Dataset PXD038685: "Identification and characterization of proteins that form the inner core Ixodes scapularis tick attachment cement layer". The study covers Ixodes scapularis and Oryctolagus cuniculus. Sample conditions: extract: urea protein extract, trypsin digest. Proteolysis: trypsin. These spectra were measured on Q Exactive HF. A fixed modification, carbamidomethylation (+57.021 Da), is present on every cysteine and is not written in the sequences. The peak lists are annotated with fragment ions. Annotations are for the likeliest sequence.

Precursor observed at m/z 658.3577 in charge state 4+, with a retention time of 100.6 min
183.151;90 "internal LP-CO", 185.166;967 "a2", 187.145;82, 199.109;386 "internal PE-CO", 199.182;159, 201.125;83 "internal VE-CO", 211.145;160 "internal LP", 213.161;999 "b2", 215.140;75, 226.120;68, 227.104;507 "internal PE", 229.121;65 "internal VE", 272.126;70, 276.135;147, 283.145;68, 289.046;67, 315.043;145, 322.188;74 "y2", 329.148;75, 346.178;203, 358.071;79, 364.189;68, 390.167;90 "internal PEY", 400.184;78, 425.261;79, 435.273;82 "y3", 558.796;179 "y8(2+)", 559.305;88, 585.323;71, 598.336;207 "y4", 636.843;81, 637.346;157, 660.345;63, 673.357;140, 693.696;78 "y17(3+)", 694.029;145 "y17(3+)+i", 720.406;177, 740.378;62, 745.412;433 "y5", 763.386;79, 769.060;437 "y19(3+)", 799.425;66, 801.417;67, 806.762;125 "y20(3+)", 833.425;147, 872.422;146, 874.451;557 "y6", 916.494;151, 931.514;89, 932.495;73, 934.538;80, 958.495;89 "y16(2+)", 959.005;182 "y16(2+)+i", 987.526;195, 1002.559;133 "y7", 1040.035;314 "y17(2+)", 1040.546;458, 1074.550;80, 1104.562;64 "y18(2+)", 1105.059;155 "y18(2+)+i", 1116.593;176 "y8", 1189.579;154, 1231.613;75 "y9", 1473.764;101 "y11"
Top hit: VLLPEYGGTKVEIDNKEFYIFR
Confidence in the match: firm, 99%
Mods: none
Elemental formula: C124H188N28O35
Error: +8.5 ppm
Share of listed intensity explained: 63%
Observed mass: 2629.402 Da
Residues whose order the peaks leave open: V1-L2, G7-V11, E12-I13, F21-R22